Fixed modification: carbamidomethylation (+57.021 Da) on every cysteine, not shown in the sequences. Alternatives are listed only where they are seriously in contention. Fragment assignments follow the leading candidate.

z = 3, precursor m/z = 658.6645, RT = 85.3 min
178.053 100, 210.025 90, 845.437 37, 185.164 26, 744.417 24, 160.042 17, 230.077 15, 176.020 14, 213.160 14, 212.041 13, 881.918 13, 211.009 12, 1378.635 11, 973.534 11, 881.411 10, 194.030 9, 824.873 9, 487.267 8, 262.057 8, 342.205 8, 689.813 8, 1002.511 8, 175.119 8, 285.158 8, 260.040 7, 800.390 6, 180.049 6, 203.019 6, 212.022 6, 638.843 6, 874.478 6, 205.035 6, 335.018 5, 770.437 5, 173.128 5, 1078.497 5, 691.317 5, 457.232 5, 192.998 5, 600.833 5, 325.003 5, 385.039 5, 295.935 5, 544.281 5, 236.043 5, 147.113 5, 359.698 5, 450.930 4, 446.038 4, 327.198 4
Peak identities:
* 175.119 = y1
* 744.417 = y6
* 1002.511 = y8
* 1378.635 = y11
* 689.813 = y11 2+
* 824.873 = y14 2+
* 881.411 = y15 2+
* 213.160 = b2
* 185.164 = a2
* 881.918 = y15 2+ 13C
Call: VLLGNVDCTEEPALCKR (90%)
Modifications: only the fixed ones
Chemical formula: C82H140N24O28S2
Backbone bonds with an ion: 6 of 16
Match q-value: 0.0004
Neutral mass: 1972.972 Da
Order not shown by the fragments: V1-L2, G4-V6, D7-T9, P12-K16

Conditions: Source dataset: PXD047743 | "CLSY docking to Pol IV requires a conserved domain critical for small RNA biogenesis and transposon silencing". The sample comes from Arabidopsis thaliana. Immunoprecipitation and mass spectrometry of Pol IV complexes from Arabidopsis flowers. NRPD1-3xFLAG variants (wild type, CYC to AAA, YPMF to AAAA) were expressed in nrpd1-3 mutants to test association with CLSY proteins. Non-transgenic wild type controls were used for CLSY IPs. Recorded for this sample: material: flowers, immunoprecipitated. Proteolytic enzyme: trypsin. What were the spectra measured on? Q Exactive.